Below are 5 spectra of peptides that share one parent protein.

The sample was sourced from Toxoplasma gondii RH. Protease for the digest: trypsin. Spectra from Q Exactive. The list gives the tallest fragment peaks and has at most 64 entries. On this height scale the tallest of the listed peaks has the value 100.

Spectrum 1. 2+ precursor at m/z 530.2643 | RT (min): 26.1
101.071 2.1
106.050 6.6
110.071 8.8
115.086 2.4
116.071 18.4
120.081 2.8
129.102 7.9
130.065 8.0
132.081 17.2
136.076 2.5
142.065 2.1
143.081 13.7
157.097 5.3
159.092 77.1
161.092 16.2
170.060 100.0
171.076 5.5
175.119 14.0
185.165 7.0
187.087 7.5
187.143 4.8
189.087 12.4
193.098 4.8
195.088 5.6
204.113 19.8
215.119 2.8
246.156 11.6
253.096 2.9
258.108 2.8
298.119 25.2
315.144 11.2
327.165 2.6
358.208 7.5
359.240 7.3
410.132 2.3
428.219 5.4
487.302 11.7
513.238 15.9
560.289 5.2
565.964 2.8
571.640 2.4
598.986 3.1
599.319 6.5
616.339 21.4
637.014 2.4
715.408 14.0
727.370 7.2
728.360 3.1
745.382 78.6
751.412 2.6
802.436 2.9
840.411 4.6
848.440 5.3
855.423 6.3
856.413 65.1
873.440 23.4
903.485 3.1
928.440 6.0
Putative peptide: WQEEQLAR - 99%
Fragment ions: 101.07 [imm. Q], 159.09 [imm. W], 175.12 [y1+], 246.16 [y2+], 258.11 [QE internal], 298.12 [b2-NH3+], 315.14 [b2+], 359.24 [y3+], 428.22 [y7-H2O++], 487.30 [y4+], 599.32 [y5-NH3+], 616.34 [y5+], 727.37 [y6-H2O+], 728.36 [y6-NH3+], 745.38 [y6+], 855.42 [y7-H2O+], 856.41 [y7-NH3+], 873.44 [y7+]

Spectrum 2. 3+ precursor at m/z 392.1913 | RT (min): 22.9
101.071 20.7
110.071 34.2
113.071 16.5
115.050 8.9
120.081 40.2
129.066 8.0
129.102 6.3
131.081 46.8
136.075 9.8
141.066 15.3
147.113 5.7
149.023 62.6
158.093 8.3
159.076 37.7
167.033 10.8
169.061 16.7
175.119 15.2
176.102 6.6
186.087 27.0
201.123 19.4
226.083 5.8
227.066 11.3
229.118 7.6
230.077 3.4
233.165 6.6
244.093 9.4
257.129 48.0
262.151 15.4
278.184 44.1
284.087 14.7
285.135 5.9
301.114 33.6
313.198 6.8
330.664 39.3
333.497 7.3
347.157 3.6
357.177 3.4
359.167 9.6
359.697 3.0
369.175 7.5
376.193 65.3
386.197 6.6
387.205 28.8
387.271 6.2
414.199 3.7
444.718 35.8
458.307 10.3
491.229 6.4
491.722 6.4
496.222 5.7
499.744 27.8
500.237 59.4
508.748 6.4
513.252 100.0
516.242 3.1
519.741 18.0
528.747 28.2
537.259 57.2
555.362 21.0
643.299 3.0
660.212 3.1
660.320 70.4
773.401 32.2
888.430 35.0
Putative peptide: TGQDLFHNSR - 99%
Fragment ions: 101.07 [imm. Q], 110.07 [imm. H], 120.08 [imm. F], 131.08 [a2+], 141.07 [b2-H2O+], 158.09 [y1-NH3+], 159.08 [b2+], 175.12 [y1+], 186.09 [GQ internal], 201.12 [DL-CO internal], 229.12 [DL internal], 244.09 [QD internal], 257.13 [y4++], 262.15 [y2+], 285.14 [FH internal], 301.11 [GQD internal], 330.66 [y5++], 357.18 [QDL internal], 359.17 [y3-NH3+], 376.19 [y3+], 387.21 [y6++], 414.20 [GQDL internal], 444.72 [y7++], 491.72 [b9-H2O++], 496.22 [y4-NH3+], 499.74 [y8-H2O++], 500.24 [y8-NH3++], 508.75 [y8++], 513.25 [y4+], 528.75 [y9-NH3++], 537.26 [y9++], 643.30 [y5-NH3+], 660.32 [y5+], 773.40 [y6+], 888.43 [y7+]

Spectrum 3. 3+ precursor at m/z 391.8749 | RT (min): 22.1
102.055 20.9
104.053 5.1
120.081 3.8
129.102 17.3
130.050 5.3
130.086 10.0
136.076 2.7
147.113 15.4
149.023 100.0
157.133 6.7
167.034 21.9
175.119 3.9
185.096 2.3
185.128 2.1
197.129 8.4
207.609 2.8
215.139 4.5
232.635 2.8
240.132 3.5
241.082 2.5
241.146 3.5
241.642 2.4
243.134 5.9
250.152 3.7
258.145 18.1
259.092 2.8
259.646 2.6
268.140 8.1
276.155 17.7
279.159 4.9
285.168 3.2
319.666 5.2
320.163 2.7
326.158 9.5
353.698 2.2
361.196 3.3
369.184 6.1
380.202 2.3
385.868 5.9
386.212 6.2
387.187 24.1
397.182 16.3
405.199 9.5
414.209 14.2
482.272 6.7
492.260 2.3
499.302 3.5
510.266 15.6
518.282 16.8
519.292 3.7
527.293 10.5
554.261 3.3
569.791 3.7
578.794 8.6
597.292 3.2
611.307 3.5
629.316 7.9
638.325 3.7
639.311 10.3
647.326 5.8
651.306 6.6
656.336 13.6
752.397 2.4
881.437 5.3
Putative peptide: QRELEIEEK - 99%
Fragment ions: 102.06 [imm. E], 129.10 [y1-H2O+], 130.09 [y1-NH3+], 147.11 [y1+], 207.61 [b3++], 215.14 [EL-CO internal], 241.08 [EE-H2O internal], 243.13 [EL internal], 258.15 [y2-H2O+], 259.09 [EE internal], 259.65 [y4++], 268.14 [b2-NH3+], 276.16 [y2+], 285.17 [b2+], 319.67 [b5-H2O++], 320.16 [b5-NH3++], 385.87 [precursor-H2O+++], 386.21 [a3+], 387.19 [y3-H2O+], 397.18 [b3-NH3+], 405.20 [y3+], 414.21 [b3+], 499.30 [a4+], 510.27 [b4-NH3+], 518.28 [y4+], 527.29 [b4+], 629.32 [y5-H2O+], 638.33 [b5-H2O+], 639.31 [b5-NH3+], 647.33 [y5+], 656.34 [b5+], 752.40 [b6-NH3+], 881.44 [b7-NH3+]

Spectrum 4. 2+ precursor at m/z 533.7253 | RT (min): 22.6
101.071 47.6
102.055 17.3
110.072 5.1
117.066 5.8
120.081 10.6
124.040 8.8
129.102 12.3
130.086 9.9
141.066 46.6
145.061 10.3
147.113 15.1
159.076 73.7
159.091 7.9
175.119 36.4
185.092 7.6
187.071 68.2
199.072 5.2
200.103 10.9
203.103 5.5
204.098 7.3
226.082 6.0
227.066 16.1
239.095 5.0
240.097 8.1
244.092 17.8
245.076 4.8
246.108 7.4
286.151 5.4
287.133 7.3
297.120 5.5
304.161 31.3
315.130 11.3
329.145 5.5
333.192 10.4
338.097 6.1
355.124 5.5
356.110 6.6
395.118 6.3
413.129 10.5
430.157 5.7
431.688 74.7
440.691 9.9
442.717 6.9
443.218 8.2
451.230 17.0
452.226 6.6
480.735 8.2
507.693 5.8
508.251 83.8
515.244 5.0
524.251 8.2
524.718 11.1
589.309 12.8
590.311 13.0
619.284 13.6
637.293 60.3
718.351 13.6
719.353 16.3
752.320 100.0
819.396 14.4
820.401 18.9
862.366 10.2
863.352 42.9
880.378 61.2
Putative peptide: GEQDEGFER - 99%
Fragment ions: 101.07 [imm. Q], 102.06 [imm. E], 120.08 [imm. F], 159.08 [a2+], 175.12 [y1+], 187.07 [b2+], 227.07 [DE-H2O internal], 244.09 [QD internal], 245.08 [DE internal], 286.15 [y2-H2O+], 287.13 [a3+], 297.12 [b3-H2O+], 304.16 [y2+], 315.13 [b3+], 413.13 [b4-NH3+], 430.16 [b4+], 431.69 [y7-H2O++], 440.69 [y7++], 451.23 [y3+], 508.25 [y4+], 524.72 [precursor-H2O++], 619.28 [y5-H2O+], 637.29 [y5+], 752.32 [y6+], 862.37 [y7-H2O+], 863.35 [y7-NH3+], 880.38 [y7+]

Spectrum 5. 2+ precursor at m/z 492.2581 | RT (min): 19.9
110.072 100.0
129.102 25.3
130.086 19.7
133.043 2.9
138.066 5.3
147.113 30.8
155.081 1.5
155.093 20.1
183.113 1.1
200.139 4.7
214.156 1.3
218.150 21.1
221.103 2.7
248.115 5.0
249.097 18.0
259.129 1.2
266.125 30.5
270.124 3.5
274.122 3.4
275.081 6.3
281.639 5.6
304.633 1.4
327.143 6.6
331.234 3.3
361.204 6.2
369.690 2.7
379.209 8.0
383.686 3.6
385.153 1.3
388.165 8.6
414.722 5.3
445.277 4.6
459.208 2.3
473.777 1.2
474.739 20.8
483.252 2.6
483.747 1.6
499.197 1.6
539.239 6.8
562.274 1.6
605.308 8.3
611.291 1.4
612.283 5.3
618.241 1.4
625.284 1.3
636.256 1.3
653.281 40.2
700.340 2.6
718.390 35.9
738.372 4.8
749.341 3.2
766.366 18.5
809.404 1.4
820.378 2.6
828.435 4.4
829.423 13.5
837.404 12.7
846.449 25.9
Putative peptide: HQLC[+57.0215]NLAK - 99%
Fragment ions: 110.07 [imm. H], 129.10 [y1-H2O+], 130.09 [y1-NH3+], 133.04 [imm. C(cam)], 147.11 [y1+], 200.14 [y2-H2O+], 218.15 [y2+], 248.12 [b2-H2O+], 249.10 [b2-NH3+], 266.13 [b2+], 270.12 [b4++], 274.12 [LC[+57.0215] internal], 275.08 [C[+57.0215]N internal], 327.14 [b5++], 331.23 [y3+], 379.21 [b3+], 383.69 [b6++], 388.17 [LC[+57.0215]N internal], 445.28 [y4+], 483.25 [precursor-H2O++], 483.75 [precursor-NH3++], 539.24 [b4+], 605.31 [y5+], 625.28 [a5+], 636.26 [b5-NH3+], 653.28 [b5+], 718.39 [y6+], 738.37 [a6+], 749.34 [b6-NH3+], 766.37 [b6+], 809.40 [a7+], 820.38 [b7-NH3+], 829.42 [y7-NH3+], 837.40 [b7+], 846.45 [y7+]

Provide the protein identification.
Eukaryotic translation initiation factor 3 subunit 10, putative (BN1205_047740, B9PUT9).

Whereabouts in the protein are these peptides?
TGQDLFHNSR (281-290), HQLCNLAK (551-558), WQEEQLAR (752-759), QRELEIEEK (888-896), GEQDEGFER (961-969).

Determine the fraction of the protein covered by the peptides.
Coverage by residue: 44 of 1033 (4%).